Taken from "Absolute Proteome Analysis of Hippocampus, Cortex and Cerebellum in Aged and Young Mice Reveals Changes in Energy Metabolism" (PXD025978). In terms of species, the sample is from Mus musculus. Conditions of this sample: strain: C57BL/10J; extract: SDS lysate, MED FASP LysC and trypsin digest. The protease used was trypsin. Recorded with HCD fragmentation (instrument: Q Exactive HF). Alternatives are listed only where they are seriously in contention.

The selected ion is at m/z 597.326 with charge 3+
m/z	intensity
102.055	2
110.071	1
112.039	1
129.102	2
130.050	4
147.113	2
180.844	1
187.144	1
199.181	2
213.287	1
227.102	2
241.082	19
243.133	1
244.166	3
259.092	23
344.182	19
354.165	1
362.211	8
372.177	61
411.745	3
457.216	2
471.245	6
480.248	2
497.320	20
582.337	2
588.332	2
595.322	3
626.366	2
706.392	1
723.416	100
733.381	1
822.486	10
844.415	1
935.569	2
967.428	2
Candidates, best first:
  TLMHHIPEQTTQLLK (90%)
Modifications: none | Elemental formula: C79H132N22O23S | Cleavages seen: 4 of 14 | Protein match: Vacuolar protein sorting-associated protein 11 homolog (Vps11, Q91W86) | Residues: 551-565 | Organism: Mus musculus | Precursor neutral mass: 1788.956 Da | Order not fixed by the main ion series: T1-I6, P7-E8, Q9-Q12
Peaks accounted for: immonium E 102.055 | immonium H 110.071 | y1-H2O 129.102 | y1 147.113 | y3 2+ 187.144 | b8-H2O 2+ 471.245 | b8 2+ 480.248 | b6 733.381